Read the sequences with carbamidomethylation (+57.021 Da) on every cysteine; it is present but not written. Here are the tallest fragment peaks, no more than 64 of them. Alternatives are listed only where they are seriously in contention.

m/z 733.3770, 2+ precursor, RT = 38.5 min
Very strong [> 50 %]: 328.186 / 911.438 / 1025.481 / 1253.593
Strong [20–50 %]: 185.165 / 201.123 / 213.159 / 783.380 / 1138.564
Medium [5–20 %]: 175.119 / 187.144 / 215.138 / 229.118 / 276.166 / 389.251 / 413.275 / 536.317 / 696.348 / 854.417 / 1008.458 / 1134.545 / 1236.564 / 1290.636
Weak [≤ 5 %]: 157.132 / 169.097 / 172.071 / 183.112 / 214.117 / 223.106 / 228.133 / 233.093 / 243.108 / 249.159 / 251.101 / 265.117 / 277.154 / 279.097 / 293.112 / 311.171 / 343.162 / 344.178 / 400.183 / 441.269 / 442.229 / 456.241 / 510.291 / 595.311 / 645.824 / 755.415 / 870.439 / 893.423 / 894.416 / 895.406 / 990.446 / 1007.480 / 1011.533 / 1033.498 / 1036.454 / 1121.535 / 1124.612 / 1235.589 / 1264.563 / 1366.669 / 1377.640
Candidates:
#1 VLDINGASCFLTR 99%
Formula: C63H104N18O20S
Theoretical neutral mass: 1464.7395 Da
Error: -0.0 ppm
Matched intensity: 87%
Cleavages seen: 12 of 12
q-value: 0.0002
Protein: Aminomethyltransferase (LOC104231511, A0A1U7X8P5)
Position in protein: 212-224
Stretches of unproven order: none
Matched peaks: {"172.071": "internal-NG", "175.119": "y1", "185.165": "a2", "187.144": "internal-LT-CO", "201.123": "internal-LD-CO", "213.159": "b2", "215.138": "internal-LT", "228.133": "internal-IN", "229.118": "internal-LD", "243.108": "internal-NGA", "276.166": "y2", "328.186": "b3", "343.162": "internal-DIN", "389.251": "y3", "400.183": "internal-DING", "413.275": "a4", "441.269": "b4", "456.241": "internal-LDIN", "536.317": "y4", "595.311": "b6-NH3", "696.348": "y5", "783.380": "y6", "854.417": "y7", "893.423": "y8-H2O", "894.416": "y8-NH3", "911.438": "y8", "1007.480": "y9-H2O", "1008.458": "y9-NH3", "1025.481": "y9", "1121.535": "y10-NH3", "1138.564": "y10", "1235.589": "y11-H2O", "1236.564": "y11-NH3", "1253.593": "y11", "1366.669": "y12"}

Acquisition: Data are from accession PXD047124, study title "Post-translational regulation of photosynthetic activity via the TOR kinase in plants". The sample is from Nicotiana benthamiana. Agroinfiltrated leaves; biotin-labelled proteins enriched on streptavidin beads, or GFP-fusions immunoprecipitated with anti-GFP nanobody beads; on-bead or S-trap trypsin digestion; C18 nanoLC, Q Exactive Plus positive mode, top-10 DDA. Sample conditions: material: leaf; treatment: biotin labelling; time: 30 min; extract: streptavidin enrichment of biotinylated proteins. Protein digestion was performed with trypsin. Ion dissociation was performed by HCD.